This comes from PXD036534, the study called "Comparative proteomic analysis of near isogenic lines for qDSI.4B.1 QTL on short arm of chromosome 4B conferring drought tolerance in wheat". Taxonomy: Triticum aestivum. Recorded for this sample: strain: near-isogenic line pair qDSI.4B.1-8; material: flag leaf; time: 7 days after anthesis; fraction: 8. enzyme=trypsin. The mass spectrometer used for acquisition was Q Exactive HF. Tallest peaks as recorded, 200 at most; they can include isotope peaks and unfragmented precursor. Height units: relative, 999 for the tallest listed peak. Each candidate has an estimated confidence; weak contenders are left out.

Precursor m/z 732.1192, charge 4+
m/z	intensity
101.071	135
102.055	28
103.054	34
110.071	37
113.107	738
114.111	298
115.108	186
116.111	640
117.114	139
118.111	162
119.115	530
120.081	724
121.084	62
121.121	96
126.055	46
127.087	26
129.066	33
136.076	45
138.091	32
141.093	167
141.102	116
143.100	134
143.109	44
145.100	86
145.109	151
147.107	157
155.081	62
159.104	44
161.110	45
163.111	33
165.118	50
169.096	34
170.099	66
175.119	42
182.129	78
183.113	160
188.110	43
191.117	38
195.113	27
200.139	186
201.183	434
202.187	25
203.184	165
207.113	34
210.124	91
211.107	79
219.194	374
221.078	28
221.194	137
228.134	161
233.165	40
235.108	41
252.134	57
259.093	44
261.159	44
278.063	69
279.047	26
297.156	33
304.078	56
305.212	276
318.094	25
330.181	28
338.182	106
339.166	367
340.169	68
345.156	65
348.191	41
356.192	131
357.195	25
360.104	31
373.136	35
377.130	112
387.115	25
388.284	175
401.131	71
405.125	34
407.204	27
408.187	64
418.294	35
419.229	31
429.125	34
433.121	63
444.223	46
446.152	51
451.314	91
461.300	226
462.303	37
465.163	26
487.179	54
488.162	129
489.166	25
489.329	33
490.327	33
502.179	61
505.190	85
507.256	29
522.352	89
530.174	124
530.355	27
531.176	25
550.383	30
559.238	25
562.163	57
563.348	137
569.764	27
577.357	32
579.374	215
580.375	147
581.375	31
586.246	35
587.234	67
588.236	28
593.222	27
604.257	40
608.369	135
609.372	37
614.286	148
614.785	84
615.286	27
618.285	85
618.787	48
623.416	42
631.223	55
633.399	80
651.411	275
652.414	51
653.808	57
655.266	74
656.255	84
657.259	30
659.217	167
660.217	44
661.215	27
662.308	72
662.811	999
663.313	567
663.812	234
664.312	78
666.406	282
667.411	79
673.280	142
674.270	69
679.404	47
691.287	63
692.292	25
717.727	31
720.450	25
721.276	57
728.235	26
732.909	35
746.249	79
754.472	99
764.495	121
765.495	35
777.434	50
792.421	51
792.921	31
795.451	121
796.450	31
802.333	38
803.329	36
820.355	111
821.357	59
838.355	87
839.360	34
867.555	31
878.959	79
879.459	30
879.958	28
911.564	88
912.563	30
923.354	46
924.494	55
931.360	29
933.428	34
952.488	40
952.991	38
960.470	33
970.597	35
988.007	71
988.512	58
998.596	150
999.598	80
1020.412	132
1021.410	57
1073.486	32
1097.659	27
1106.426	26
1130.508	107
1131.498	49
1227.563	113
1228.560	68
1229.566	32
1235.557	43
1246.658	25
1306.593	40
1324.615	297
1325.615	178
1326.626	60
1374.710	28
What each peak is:
mz,ion
522.352,y2 +K(itraq8)A
579.374,y3 +G
666.406,y4 +S
795.451,y5 +E
924.494,y6 +E
1073.486,y7 +C(mmts)
1130.508,y8 +G
1227.563,y9 +P
614.286,y9(2+)
1324.615,y10 +P
662.811,y10(2+)
878.959,y11(2+) +K(itraq8)
952.488,y12(2+) +F
988.007,y13(2+) +A
228.134,b2 +QV
356.192,b3 +Q
505.190,b4 +C(mmts)
604.257,b5 +V
691.287,b6 +S
838.355,b7 +F
777.434,y5-18
1306.593,y10-18
653.808,y10-18(2+)
210.124,b2-18
211.107,b2-17
338.182,b3-18
339.166,b3-17
487.179,b4-18
488.162,b4-17
586.246,b5-18
587.234,b5-17
673.280,b6-18
674.270,b6-17
820.355,b7-18
933.428,b8-18
792.421,b11-18(2+)
101.071,a1
200.139,a2
127.087,internal PG-28
155.081,internal PG
195.113,internal PP
207.113,internal SF-28
233.165,internal FI-28
235.108,internal SF
252.134,internal PPG
259.093,internal EE
261.159,internal FI
278.063,internal QC(mmts)
279.047,internal C(mmts)E
304.078,internal PGC(mmts)
330.181,internal SFI-18
348.191,internal SFI
377.130,internal VQC(mmts)
401.131,internal PPGC(mmts)
419.229,internal SFIA
433.121,internal PGC(mmts)E
490.327,internal GK(itraq8)
530.174,internal PPGC(mmts)E
562.163,internal PGC(mmts)EE
577.357,internal SGK(itraq8)
580.375,internal FK(itraq8)
651.411,internal AFK(itraq8)
659.217,internal PPGC(mmts)EE
764.495,internal IAFK(itraq8)
102.055,imm E
305.212,intact tag
113.107,tag reporter
114.111,tag reporter
115.108,tag reporter
116.111,tag reporter
117.114,tag reporter
118.111,tag reporter
119.115,tag reporter
121.121,tag reporter
340.169,b3-17 13C
357.195,b3 13C
489.166,b4-17 13C
531.176,internal PPGC(mmts)E 13C
581.375,internal FK(itraq8) 13C
588.236,b5-17 13C
614.785,y9(2+) 13C
615.286,y9(2+) 13C2
652.414,internal AFK(itraq8) 13C
660.217,internal PPGC(mmts)EE 13C
661.215,internal PPGC(mmts)EE 13C2
663.313,y10(2+) 13C
663.812,y10(2+) 13C2
664.312,y10(2+) 13C3
667.411,y4 13C
692.292,b6 13C
765.495,internal IAFK(itraq8) 13C
792.921,b11-18(2+) 13C
796.450,y5 13C
821.357,b7-18 13C
839.360,b7 13C
879.459,y11(2+) 13C
879.958,y11(2+) 13C2
952.991,y12(2+) 13C
988.512,y13(2+) 13C
1228.560,y9 13C
1229.566,y9 13C2
1325.615,y10 13C
1326.626,y10 13C2
ID: QVQC(mmts)VSFIAFK(itraq8)PPGC(mmts)EESGK(itraq8)A (prob. 99%)
Modified residues: methylthio (MMTS) blocking on C4, an iTRAQ 8-plex tag on K11, methylthio (MMTS) blocking on C15 and an iTRAQ 8-plex tag on K20
Molecular formula: C114[13C]14H205N31[15N]2O36S4
Calculated mass: 2924.4518 Da
Precursor neutral mass: 2924.448 Da
Order not fixed by the main ion series: Q1-V2, K20-A21